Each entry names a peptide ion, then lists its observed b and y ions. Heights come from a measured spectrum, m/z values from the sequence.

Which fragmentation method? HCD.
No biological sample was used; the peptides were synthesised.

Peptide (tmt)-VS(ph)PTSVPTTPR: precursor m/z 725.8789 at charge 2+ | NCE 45
	175.1190;61 (y1)
	272.1717;90 (y2)
	329.2386;100 (b1)
	373.2194;13 (y3)
	474.2671;5 (y4)
	496.2370;7 (b2)
	571.3198;62 (y5)
	670.3882;15 (y6)
	757.4203;12 (y7)
	858.4680;7 (y8)
	955.5208;44 (y9)

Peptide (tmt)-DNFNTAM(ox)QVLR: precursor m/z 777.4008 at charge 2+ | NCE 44
	175.1190;100 (y1)
	288.2030;15 (y2)
	345.1971;70 (b1)
	387.2714;11 (y3)
	459.2401;62 (b2)
	515.3300;11 (y4)
	606.3085;39 (b3)
	720.3514;42 (b4)
	821.3991;22 (b5)
	892.4362;15 (b6)

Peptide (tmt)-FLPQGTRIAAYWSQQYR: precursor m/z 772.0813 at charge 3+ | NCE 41
	175.1190;57 (y1)
	338.1823;14 (y2)
	377.2386;93 (b1)
	466.2408;8 (y3)
	490.3227;100 (b2)
	515.3058;19 (b7(2+))
	587.3754;4 (b3)
	594.2994;7 (y4)
	607.3664;7 (b9(2+))
	642.8849;14 (b10(2+))
	681.3315;17 (y5)
	715.4340;20 (b4)
	724.4166;32 (b11(2+))
	817.4562;9 (b12(2+))
	860.9722;7 (b13(2+))
	867.4108;19 (y6)
	873.5032;8 (b6)
	912.9606;16 (y15(2+))
	925.0015;6 (b14(2+))
	969.5027;4 (y16(2+))
	1030.4741;14 (y7)
	1070.5625;5 (b16(2+))
	1101.5112;17 (y8)
	1172.5483;22 (y9)
	1285.6324;6 (y10)

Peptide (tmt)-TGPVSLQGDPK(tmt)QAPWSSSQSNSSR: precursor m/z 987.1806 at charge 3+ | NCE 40
	175.1190;27 (y1)
	262.1510;8 (y2)
	331.2179;49 (b1)
	349.1830;9 (y3)
	388.2393;38 (b2)
	463.2259;7 (y4)
	485.2921;6 (b3)
	550.2579;14 (y5)
	584.3605;44 (b4)
	671.3926;51 (b5)
	678.3165;6 (y6)
	765.3486;11 (y7)
	769.9507;9 (b11(2+))
	784.4766;24 (b6)
	833.9800;12 (b12(2+))
	852.3806;12 (y8)
	869.4986;10 (b13(2+))
	889.9528;6 (y14(2+))
	912.5352;19 (b7)
	938.4792;61 (y15(2+))
	969.5566;10 (b8)
	1084.5836;100 (b9)
	1125.4919;9 (y10)
	1181.6364;3 (b10)
	1222.5447;68 (y11)
	1293.5818;24 (y12)
	1421.6404;9 (y13)

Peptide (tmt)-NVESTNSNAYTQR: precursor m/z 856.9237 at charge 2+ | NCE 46
	175.1190;55 (y1)
	303.1775;12 (y2)
	344.2131;100 (b1)
	404.2252;8 (y3)
	443.2816;40 (b2)
	567.2885;7 (y4)
	572.3242;51 (b3)
	638.3256;8 (y5)
	659.3562;22 (b4)
	752.3686;4 (y6)
	760.4039;15 (b5)
	839.4006;5 (y7)
	874.4468;13 (b6)
	953.4435;4 (y8)
	961.4788;7 (b7)
	1054.4912;2 (y9)
	1075.5217;8 (b8)
	1141.5232;6 (y10)
	1146.5588;2 (b9)
	1270.5658;2 (y11)
	1369.6343;1 (y12)

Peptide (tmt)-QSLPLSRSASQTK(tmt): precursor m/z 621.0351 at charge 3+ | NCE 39
	358.2288;55 (b1)
	376.2757;73 (y1)
	445.2608;55 (b2)
	477.3234;45 (y2)
	506.3111;27 (b7(2+))
	549.8271;9 (b8(2+))
	558.3448;100 (b3)
	605.3820;27 (y3)
	652.3802;55 (y10(2+))
	692.4140;36 (y4)
	708.9222;18 (y11(2+))
	743.4148;55 (b12(2+))
	752.4382;73 (y12(2+))
	763.4511;18 (y5)
	768.4817;18 (b5)
	850.4832;27 (y6)
	855.5137;9 (b6)

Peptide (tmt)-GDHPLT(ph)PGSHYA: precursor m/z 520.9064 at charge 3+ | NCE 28
	253.1183;31 (y2)
	270.1424;8 (b3(2+))
	316.1454;3 (y6(2+))
	318.6688;8 (b4(2+))
	375.2108;15 (b5(2+))
	390.1772;8 (y3)
	402.2186;19 (b2)
	465.7178;3 (b6(2+))
	477.2092;2 (y4)
	511.7208;40 (y9(2+))
	534.2307;3 (y5)
	539.2775;100 (b3)
	542.7549;6 (b8(2+))
	586.2709;3 (b9(2+))
	631.2834;52 (y6)
	654.8004;24 (b10(2+))
	749.4144;3 (b5)
	812.2975;2 (y7)
	925.3815;1 (y8)

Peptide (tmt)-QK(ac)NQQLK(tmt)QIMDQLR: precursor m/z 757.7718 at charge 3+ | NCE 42
	175.1190;64 (y1)
	264.6708;3 (b2(2+))
	288.2030;9 (y2)
	321.6923;8 (b3(2+))
	358.2288;41 (b1)
	385.7216;9 (b4(2+))
	416.2616;100 (y3)
	449.7508;3 (b5(2+))
	528.3343;25 (b2)
	531.2885;9 (y4)
	630.8684;4 (y8(2+))
	642.3773;23 (b3)
	662.3290;12 (y5)
	684.9218;16 (b7(2+))
	687.4105;3 (y9(2+))
	748.9511;19 (b8(2+))
	751.4398;1 (y10(2+))
	770.4358;13 (b4)
	775.4131;10 (y6)
	805.4932;6 (b9(2+))
	815.4691;2 (y11(2+))
	872.4905;4 (y12(2+))
	898.4944;14 (b5)
	903.4717;8 (y7)
	928.5269;10 (b11(2+))
	957.5433;3 (y13(2+))
	992.5562;2 (b12(2+))
	1011.5784;11 (b6)
	1049.0981;4 (b13(2+))
	1260.7296;4 (y8)
	1373.8136;3 (y9)